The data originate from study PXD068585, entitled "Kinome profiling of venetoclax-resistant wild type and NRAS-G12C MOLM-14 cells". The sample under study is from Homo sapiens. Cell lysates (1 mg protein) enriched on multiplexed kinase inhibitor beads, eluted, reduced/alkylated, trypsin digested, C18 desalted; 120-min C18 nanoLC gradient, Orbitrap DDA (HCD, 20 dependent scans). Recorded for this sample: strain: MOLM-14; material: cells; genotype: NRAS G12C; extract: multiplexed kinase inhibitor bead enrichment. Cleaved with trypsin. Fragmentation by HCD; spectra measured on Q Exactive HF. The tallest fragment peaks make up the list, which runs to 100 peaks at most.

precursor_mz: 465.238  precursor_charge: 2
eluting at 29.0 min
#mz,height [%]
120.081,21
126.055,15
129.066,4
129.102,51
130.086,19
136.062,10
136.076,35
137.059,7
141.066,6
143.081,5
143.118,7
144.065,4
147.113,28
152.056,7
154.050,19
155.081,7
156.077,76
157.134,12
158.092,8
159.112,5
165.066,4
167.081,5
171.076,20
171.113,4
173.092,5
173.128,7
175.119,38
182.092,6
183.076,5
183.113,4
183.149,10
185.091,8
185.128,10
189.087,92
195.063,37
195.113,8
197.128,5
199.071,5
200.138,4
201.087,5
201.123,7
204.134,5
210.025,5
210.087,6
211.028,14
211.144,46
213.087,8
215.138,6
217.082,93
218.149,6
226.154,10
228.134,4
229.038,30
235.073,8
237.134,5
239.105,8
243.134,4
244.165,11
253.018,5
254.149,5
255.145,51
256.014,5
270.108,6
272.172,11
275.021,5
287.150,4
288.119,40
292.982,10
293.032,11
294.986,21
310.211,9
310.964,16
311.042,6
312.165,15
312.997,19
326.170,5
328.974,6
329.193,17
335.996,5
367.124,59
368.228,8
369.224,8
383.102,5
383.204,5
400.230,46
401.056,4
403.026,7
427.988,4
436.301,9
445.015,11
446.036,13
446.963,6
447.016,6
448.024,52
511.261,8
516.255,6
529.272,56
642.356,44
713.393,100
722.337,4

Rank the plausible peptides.
1) SEALEAGPR (0.99)

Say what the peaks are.
y(1)-NH3	158.09
y(1)	175.12
a(2)	189.09
b(2)-H2O	199.07
b(2)	217.08
y(2)-NH3	255.15
b(3)-H2O	270.11
y(2)	272.17
b(3)	288.12
y(3)-NH3	312.17
y(3)	329.19
y(4)-NH3	383.20
y(4)	400.23
y(5)-H2O	511.26
y(5)	529.27
y(6)	642.36
y(7)	713.39